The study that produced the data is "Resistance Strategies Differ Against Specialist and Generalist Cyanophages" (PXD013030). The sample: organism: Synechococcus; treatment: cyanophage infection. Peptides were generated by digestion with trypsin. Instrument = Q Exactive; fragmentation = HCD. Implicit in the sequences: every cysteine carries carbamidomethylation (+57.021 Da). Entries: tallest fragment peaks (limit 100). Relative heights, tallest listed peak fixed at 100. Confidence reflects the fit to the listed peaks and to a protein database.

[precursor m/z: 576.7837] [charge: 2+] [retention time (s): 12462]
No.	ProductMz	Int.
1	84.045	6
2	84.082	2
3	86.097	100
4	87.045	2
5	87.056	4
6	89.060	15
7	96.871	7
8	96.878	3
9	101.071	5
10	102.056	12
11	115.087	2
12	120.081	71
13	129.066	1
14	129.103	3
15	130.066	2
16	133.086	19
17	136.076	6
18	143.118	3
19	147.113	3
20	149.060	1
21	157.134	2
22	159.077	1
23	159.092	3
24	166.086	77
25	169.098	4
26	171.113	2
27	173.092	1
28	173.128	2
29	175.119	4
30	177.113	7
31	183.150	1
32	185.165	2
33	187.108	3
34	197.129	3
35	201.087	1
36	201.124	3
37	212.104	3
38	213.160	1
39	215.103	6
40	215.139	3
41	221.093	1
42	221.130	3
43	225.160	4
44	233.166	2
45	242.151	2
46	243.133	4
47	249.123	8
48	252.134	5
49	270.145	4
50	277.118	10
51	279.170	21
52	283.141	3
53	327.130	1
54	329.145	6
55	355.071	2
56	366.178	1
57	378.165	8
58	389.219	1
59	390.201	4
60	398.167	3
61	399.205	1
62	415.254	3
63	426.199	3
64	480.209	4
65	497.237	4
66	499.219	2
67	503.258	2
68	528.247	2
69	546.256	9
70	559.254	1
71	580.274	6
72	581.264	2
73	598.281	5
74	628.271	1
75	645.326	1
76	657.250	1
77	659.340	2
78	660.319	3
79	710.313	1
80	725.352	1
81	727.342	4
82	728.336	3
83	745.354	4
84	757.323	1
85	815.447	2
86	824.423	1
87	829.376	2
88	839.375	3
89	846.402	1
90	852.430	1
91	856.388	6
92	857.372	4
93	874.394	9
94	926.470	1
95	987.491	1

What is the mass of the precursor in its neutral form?
Subtract 1.00728 from the m/z and multiply the result by 2: 1151.553 Da.

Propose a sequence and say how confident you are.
{"VDNPATFELF": 0.99}

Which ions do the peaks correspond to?
86.097 -> immonium L/I, 166.086 -> y1, 120.081 -> immonium F, 279.170 -> y2, 102.056 -> immonium E, 277.118 -> internal FE, 546.256 -> internal PATFE, 874.394 -> b8, 249.123 -> internal TF, 378.165 -> internal TFE, 84.045 -> immonium E-H2O, 215.103 -> b2, 856.388 -> b8-H2O, 580.274 -> b6-H2O, 329.145 -> b3, 252.134 -> internal PAT-H2O, 598.281 -> b6, 87.056 -> immonium N, 745.354 -> b7, 497.237 -> b5, 727.342 -> b7-H2O, 857.372 -> b8-NH3, 243.133 -> internal EL, 270.145 -> internal PAT, 480.209 -> b5-NH3, 169.098 -> internal PA, 390.201 -> y3-H2O, 728.336 -> b7-NH3, 398.167 -> internal DNPA, 215.139 -> internal EL-CO, 426.199 -> b4, 221.130 -> internal TF-CO, 187.108 -> a2, 212.104 -> internal NP, 283.141 -> internal NPA, 659.340 -> internal PATFEL, 581.264 -> b6-NH3, 173.092 -> internal AT, 327.130 -> internal DNP, 846.402 -> a8, 824.423 -> y7, 987.491 -> b9

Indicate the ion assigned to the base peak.
At m/z 86.097 the ion is immonium L/I, which denotes the immonium ion of leucine or isoleucine.

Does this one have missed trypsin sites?
It has none.